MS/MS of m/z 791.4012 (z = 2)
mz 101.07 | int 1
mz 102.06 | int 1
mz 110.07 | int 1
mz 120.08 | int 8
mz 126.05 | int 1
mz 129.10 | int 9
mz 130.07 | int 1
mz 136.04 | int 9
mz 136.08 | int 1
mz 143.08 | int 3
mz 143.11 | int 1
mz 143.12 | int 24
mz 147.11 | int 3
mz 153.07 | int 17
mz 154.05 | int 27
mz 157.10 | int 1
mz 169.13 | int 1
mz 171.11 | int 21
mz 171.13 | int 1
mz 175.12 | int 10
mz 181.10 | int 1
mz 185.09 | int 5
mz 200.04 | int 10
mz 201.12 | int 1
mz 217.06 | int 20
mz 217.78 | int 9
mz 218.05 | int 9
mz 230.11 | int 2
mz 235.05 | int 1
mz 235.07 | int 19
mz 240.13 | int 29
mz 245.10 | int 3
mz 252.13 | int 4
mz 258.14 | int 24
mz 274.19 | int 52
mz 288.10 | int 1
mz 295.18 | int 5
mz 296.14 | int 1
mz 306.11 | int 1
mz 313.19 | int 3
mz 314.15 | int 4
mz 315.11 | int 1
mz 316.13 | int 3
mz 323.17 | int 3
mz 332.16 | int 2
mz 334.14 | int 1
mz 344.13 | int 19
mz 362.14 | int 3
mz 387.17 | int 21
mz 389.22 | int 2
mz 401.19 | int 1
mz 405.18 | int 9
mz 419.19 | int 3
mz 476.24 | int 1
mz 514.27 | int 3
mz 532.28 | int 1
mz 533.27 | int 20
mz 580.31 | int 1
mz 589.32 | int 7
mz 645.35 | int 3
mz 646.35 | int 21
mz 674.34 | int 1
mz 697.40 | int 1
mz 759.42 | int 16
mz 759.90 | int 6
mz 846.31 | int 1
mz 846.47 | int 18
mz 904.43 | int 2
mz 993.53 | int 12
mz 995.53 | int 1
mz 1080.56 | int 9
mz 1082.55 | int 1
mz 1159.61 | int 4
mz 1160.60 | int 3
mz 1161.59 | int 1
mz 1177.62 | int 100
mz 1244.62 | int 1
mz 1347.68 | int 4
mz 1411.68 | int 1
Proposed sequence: AVSM[Oxidation]PSFSILGSDVR 0.99
PTMs: oxidation on M4
Monoisotopic mass: 1580.7868 Da
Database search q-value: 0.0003
Protein match: Apolipoprotein B-100 (APOB, P04114)
Organism: Homo sapiens
Peaks accounted for:
120.08 F immonium
143.12 a2
157.10 int PS-CO
171.11 b2
175.12 y1
185.09 int PS
201.12 int SI
217.06 int SM[Oxidation]-H2O
235.07 int SM[Oxidation]
240.13 b3-H2O
245.10 int M[Oxidation]P
258.14 b3
274.19 y2
314.15 int PSF-H2O
316.13 int VSM[Oxidation]-H2O
332.16 int PSF
334.14 int VSM[Oxidation]
387.17 b4-H2O
389.22 y3
405.18 b4
419.19 int PSFS
476.24 y4
532.28 y10-NH3 2+
533.27 y5
580.31 y11-H2O 2+
589.32 y11 2+
646.35 y6
846.47 y8
993.53 y9
1080.56 y10
1159.61 y11-H2O
1160.60 y11-NH3
1177.62 y11
1244.62 b13-CH4SO
1411.68 y13

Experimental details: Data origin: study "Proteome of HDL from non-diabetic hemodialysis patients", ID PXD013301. Taxonomy: Homo sapiens. Sample details: material: HDL from plasma; clinical group: healthy control (potential kidney donor). Cleavage enzyme: trypsin. Measured on Q Exactive.